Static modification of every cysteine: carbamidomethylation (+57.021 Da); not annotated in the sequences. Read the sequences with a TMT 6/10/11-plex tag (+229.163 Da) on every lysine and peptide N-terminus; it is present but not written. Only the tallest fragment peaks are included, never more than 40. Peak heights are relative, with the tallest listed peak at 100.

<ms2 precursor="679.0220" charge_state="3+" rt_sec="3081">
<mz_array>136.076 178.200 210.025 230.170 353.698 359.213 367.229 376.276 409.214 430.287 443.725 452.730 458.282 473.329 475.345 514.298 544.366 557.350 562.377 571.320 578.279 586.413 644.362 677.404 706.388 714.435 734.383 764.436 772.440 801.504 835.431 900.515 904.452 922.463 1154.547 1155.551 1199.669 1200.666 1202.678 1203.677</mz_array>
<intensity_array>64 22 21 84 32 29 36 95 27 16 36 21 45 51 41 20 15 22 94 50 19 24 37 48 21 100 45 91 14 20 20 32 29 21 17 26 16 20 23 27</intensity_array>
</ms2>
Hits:
#1 HFGYTSYSVSN[+0.9840]SVK: high
Mass error: -1.1 ppm
Matched intensity: 57%
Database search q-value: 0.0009
Protein match: Cathepsin B (Ctsb, P10605)
Location: 224-237
Peak labels:
  376.28 y1
  475.35 y2
  562.38 y3
  677.40 y4
  764.44 y5
  367.23 b1
  514.30 b2
  571.32 b3
  734.38 b4
  835.43 b5
  922.46 b6
  544.37 y3-H2O
  409.21 b5-H2O^2+
  904.45 b6-H2O
  452.73 b6-H2O^2+
  1154.55 b8-H2O
  706.39 a4
  136.08 imm. Y
  230.17 cleaved tag

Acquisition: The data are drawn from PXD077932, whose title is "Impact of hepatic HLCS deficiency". Sample: Mus musculus. The sample: run type: fraction series; material: liver; genotype: Hlcs floxed; time: 24 h fasted; tmt mix: eGFP-injected control and iCre-injected Hlcs liver knockout; fraction: 6. Proteolysis was carried out with trypsin. The mass spectrometer used was Orbitrap Fusion Lumos, with HCD as the fragmentation method.